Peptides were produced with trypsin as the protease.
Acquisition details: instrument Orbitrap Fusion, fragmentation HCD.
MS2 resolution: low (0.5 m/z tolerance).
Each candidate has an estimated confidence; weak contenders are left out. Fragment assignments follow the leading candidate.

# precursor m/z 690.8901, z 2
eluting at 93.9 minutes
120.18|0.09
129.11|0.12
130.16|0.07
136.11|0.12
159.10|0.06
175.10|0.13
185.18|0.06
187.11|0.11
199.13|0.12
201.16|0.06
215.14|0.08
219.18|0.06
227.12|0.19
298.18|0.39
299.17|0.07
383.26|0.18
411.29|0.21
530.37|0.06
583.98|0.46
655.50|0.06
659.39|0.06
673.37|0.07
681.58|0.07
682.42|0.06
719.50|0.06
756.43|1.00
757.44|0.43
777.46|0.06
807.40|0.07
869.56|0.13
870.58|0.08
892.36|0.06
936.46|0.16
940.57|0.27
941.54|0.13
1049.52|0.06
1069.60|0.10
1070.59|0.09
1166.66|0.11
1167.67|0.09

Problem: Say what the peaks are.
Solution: {"175.10": "y1", "530.37": "y4", "659.39": "y5", "756.43": "y6", "869.56": "y7", "940.57": "y8", "1069.60": "y9", "1166.66": "y10", "583.98": "y10²⁺", "215.14": "b2", "187.11": "a2", "936.46": "a9", "757.44": "y6 M+1", "870.58": "y7 M+1", "941.54": "y8 M+1", "1167.67": "y10 M+1"}

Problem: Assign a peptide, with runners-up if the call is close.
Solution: LTPEAIPELLER, high

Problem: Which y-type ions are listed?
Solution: y1, y4, y5, y6, y7, y8, y9 and y10.

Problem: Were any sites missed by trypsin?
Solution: None.

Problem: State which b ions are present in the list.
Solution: b2.

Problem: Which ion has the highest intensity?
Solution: The signal at m/z 756.43 corresponds to y6, namely the last 6 residues (PELLER), charge 1+.